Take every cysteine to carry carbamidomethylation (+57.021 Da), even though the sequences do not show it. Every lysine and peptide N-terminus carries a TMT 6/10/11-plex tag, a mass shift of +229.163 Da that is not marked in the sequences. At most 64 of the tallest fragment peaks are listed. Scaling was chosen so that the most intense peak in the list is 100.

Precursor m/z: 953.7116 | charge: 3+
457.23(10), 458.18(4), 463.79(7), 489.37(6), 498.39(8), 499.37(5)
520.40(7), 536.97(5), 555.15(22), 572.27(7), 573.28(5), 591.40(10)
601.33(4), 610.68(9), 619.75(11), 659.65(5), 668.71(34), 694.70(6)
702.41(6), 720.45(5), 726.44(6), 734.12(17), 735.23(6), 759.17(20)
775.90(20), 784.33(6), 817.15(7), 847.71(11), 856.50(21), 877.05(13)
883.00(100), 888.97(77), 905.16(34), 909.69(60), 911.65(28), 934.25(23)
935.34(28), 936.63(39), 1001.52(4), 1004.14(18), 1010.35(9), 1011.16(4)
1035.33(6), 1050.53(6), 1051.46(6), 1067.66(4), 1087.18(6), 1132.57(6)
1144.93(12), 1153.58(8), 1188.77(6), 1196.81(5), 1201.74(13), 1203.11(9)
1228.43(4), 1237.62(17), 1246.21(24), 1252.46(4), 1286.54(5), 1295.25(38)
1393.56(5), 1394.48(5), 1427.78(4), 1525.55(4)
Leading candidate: GSQVTHSS(ph)LEMTCYDS(ph)DDANPR
Reliability: low, 45%
Close rivals: GSQVTHSS(ph)LEMTCY(ph)DSDDANPR (very low, 30%); GSQVTHS(ph)SLEMTCYDS(ph)DDANPR (very low, 15%); GSQVTHS(ph)SLEMTCY(ph)DSDDANPR (very low, 5%)
These differ only in where the modification sits.
Protein match: Neuron navigator 1 (NAV1, Q8NEY1); Residues: 281-302; Observed mass: 2858.113 Da
Annotated peaks (best match): y4 at 457.23, y5 +D at 572.27, y9 at 1132.57, y11 +TC at 1393.56, b4 at 601.33, b5 +T at 702.41, b7 2+ +HS at 463.79, b10 2+ +S(ph)LE at 668.71, b11 2+ +M at 734.12, b12 2+ +T at 784.33, b16 2+ at 1087.18, b18 2+ +DD at 1201.74, b8-H3PO4 2+ at 498.39, b10-H3PO4 2+ at 619.75, b19-H3PO4 2+ at 1188.77, y5-NH3 or b9-H3PO4 2+ at 555.15, b19 2+ or b10-H3PO4 at 1237.62, y4 M+1 at 458.18

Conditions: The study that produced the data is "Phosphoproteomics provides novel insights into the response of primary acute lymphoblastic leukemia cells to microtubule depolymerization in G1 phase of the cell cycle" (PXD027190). The biological source of the sample is Homo sapiens. Experimental condition: strain: ALL-5 primary acute lymphoblastic leukemia cells; material: cells (G1 phase, elutriated); health: acute lymphoblastic leukemia; medium: Iscove's Modified Dulbecco's Medium with supplements; extract: phosphopeptide enriched (TiO2 and Fe-NTA). The proteins had been digested by trypsin. Acquired on Orbitrap Fusion Lumos. Low-resolution MS/MS; allow 0.5 m/z on fragment masses.